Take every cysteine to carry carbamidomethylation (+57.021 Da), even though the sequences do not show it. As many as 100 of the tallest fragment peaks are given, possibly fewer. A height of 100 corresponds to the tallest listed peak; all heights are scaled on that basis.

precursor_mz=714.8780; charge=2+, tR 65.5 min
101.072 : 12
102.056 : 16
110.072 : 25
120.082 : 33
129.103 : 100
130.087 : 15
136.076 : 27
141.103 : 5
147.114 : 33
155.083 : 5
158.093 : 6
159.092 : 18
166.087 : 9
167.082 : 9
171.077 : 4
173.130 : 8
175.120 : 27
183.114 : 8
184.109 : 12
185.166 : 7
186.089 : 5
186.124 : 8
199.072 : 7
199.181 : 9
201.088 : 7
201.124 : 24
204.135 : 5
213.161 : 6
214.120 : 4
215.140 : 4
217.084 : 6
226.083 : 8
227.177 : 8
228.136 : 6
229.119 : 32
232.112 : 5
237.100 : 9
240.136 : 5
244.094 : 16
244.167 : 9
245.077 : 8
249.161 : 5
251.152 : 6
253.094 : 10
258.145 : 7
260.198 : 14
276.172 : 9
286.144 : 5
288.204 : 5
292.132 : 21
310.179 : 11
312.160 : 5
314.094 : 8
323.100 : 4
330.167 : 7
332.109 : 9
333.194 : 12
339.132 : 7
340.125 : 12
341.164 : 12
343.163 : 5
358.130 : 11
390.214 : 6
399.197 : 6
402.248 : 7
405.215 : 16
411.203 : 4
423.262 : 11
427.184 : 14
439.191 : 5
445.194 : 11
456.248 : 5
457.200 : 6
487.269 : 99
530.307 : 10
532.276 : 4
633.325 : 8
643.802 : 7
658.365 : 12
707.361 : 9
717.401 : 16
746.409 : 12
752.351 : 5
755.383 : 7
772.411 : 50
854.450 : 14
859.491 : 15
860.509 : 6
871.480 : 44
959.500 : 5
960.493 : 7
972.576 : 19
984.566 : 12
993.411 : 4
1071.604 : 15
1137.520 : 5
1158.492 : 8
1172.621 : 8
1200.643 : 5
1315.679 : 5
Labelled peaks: 175.120 = y1; 288.204 = y2; 402.248 = y3; 530.307 = y4; 658.365 = y5; 772.411 = y6; 871.480 = y7; 984.566 = y8; 1071.604 = y9; 1200.643 = y10; 1315.679 = y11; 229.119 = b2; 445.194 = b4; 158.093 = y1-NH3; 755.383 = y6-NH3; 854.450 = y7-NH3; 427.184 = b4-H2O; 201.124 = a2; 330.167 = a3; 332.109 = DES internal; 101.072 = imm Q; 102.056 = imm E
Peptide: LDESLVNQQNLR
Probability: 0.99
Modifications: none | Molecular formula: C59H101N19O22 | Mass error: +3.2 ppm | Backbone bonds with an ion: 11 of 11 | Protein match: Bem2p (BEM2, Q5AGW7) | Position in protein: 1597-1608 | Organism: Candida albicans | Neutral mass: 1427.741 Da | Order not shown by the fragments: none

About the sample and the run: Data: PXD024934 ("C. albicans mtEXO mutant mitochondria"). Organism(s): Candida albicans. Conditions of this sample: material: isolated mitochondria; extract: FASP trypsin digest. The protease here was trypsin. These are HCD spectra acquired on LTQ Orbitrap Elite.